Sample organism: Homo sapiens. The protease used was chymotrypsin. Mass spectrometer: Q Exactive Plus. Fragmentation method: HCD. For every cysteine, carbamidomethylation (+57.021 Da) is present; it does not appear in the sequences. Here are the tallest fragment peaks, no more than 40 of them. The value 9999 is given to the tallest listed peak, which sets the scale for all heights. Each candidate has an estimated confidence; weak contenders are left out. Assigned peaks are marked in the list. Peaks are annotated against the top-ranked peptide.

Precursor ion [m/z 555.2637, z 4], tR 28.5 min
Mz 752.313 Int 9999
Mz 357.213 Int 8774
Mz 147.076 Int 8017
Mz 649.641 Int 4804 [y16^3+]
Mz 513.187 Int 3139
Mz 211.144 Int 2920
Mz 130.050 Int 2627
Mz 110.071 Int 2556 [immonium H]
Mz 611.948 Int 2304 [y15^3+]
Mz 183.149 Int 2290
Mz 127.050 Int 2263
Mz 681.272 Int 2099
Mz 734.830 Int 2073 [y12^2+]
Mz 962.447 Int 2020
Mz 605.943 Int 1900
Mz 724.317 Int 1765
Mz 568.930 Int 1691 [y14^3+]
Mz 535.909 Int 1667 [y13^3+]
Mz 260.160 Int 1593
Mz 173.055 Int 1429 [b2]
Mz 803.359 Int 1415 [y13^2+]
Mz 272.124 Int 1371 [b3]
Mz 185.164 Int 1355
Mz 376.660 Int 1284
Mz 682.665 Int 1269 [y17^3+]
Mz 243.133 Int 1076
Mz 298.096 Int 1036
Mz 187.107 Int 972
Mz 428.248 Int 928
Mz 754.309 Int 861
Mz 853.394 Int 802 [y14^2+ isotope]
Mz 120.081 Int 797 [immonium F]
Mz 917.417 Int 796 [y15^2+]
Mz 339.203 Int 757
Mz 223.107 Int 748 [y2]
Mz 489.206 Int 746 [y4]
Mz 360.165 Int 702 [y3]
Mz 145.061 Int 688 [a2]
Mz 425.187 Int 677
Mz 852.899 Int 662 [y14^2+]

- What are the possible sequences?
  GDVIEVHGKHEERQDEHGF, 99%
Another precursor seems to contribute: HCSGAPAAPLQ/2 at m/z 554.76, with y1 147.08, y2 260.16, b2 298.10, y3 357.21, y4 428.25, b5 513.19, b7 681.27, b8 752.31, b10 962.45